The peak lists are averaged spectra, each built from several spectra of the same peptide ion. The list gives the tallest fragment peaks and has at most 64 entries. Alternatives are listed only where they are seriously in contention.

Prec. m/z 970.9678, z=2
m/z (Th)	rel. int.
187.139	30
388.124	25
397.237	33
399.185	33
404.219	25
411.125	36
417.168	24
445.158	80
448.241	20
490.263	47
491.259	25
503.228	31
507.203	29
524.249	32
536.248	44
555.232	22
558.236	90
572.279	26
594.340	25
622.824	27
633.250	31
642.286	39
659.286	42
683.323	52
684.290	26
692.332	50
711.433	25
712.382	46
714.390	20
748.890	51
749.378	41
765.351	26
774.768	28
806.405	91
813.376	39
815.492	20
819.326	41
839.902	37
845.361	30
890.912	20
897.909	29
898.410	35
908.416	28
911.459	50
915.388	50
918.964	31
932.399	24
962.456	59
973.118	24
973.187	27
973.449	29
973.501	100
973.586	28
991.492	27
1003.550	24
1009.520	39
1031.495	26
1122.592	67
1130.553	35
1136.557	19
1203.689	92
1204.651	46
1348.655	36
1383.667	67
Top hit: GSADNITC(cam)IVVQFHHDK (prob. 99%)
Monoisotopic mass: 1939.9210 Da | Matched intensity: 41% | Residues whose order the peaks leave open: G1-N5, H15-D16
Annotated peaks: 558.236 [b6+], 445.158 [b5+], 1383.667 [y11+], 1122.592 [y9+], 962.456 [precursor-NH3++], 683.323 [y5+], 748.890 [y12++], 692.332 [y11++], 915.388 [b9-NH3+], 536.248 [y4+], 659.286 [b7+], 819.326 [b8+], 642.286 [b7-NH3+], 1009.520 [y8+], 898.410 [b16++ M+1], 1130.553 [b11+], 399.185 [y3+], 897.909 [b16++], 991.492 [y8-H2O+], 1031.495 [b10+], 417.168 [a5+], 932.399 [b9+]

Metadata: The sample material stems from Zea mays. The technique used to fragment the peptides was CID.